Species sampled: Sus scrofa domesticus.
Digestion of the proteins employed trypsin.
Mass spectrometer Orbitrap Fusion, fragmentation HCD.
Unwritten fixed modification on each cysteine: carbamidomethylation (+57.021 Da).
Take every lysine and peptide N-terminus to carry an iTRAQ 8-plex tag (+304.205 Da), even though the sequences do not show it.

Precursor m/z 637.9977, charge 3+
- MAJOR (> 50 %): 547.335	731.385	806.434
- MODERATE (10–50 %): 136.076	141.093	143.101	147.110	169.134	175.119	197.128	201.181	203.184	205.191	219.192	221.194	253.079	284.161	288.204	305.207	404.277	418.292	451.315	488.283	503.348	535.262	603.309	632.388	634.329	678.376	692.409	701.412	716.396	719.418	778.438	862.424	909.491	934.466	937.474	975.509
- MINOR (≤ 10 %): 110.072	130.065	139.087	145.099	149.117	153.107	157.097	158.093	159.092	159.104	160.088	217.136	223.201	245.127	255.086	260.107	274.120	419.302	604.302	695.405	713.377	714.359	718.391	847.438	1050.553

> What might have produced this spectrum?
LEMQMLMPVSWSR (0.99)

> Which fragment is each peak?
mz,ion
731.385,y6
806.434,b4
547.335,b2
418.292,b1
937.474,b5
175.119,y1
678.376,b3
862.424,y7
535.262,y4
169.134,int PV-CO
634.329,y5
975.509,y8
197.128,int PV
284.161,int PVS
778.438,a4
260.107,int MQ
159.092,imm. W
714.359,y6-NH3
245.127,y2-NH3
1050.553,b6
158.093,y1-NH3
713.377,y6-H2O
274.120,int SW